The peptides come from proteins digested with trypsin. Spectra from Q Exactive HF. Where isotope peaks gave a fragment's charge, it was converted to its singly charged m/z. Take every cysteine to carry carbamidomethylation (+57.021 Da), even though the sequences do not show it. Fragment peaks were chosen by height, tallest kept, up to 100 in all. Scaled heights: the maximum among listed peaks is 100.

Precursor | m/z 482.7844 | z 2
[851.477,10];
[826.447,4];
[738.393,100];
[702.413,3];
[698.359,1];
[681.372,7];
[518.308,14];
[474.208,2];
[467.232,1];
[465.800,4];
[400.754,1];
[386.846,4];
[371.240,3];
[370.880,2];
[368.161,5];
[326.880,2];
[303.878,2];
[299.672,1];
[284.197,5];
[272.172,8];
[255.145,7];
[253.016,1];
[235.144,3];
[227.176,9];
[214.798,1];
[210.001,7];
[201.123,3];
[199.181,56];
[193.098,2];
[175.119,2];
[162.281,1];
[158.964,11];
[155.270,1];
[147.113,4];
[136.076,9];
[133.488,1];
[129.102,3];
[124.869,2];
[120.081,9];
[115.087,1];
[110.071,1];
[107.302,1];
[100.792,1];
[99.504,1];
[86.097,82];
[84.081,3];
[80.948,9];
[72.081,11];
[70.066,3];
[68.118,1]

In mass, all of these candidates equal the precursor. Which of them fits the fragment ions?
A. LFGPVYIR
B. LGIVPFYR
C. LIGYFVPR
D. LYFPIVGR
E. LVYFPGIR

It's C: LIGYFVPR. Totals of matched b and y ions: 2 for A, 4 for B, 9 for C, 2 for D and 2 for E.

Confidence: 99%
Annotation:
- y6, 738.393
- imm(L/I), 86.097
- a2, 199.181
- y4, 518.308
- imm(V), 72.081
- y7, 851.477
- imm(Y), 136.076
- b2, 227.176
- imm(F), 120.081
- y2, 272.172
- y2-17, 255.145
- y5, 681.372
- internal GYF, 368.161
- b3, 284.197
- imm(P), 70.066
- y3, 371.240
- y1, 175.119
- internal GYFV, 467.232